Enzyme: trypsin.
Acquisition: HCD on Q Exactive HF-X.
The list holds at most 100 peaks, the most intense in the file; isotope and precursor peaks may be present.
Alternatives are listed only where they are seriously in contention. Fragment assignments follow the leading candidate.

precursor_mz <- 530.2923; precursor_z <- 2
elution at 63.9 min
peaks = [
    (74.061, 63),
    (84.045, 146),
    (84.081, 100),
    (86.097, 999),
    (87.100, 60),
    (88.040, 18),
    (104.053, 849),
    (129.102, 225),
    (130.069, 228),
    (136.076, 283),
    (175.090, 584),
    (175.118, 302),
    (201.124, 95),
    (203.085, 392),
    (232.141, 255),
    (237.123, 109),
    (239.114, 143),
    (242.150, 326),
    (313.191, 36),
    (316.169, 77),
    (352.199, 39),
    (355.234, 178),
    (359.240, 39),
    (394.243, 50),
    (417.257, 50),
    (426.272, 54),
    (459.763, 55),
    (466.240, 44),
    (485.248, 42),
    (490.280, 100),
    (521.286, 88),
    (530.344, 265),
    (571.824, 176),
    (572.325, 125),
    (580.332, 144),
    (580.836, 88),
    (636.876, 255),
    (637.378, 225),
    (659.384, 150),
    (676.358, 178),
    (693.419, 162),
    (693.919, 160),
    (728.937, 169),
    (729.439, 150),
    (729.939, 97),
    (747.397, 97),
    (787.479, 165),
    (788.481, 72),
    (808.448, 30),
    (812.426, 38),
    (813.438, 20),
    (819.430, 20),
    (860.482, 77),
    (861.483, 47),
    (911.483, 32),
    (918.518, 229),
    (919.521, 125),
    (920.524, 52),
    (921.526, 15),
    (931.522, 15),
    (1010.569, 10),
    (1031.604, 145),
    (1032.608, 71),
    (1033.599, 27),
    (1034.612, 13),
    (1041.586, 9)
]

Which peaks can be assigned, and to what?
Imm-L/I = 86.097; Imm-M = 104.053; y1 = 175.118; y5 = 676.358; Imm-Q-NH3 = 84.045; y4 = 490.280; y6 = 747.397; precursor-H2O^2 = 521.286; int MIA = 316.169; y7 = 860.482; Imm-L/I M+1 = 87.100; y7 M+1 = 861.483; y3 = 359.240; b3 = 313.191; y8 = 931.522

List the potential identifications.
QALAWMIAR, probability 0.99

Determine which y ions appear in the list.
y1, y3, y4, y5, y6, y7 and y8.

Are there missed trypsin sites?
No.

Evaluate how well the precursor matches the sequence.
Referenced to the computed m/z of 530.2920, the error is +0.5 ppm.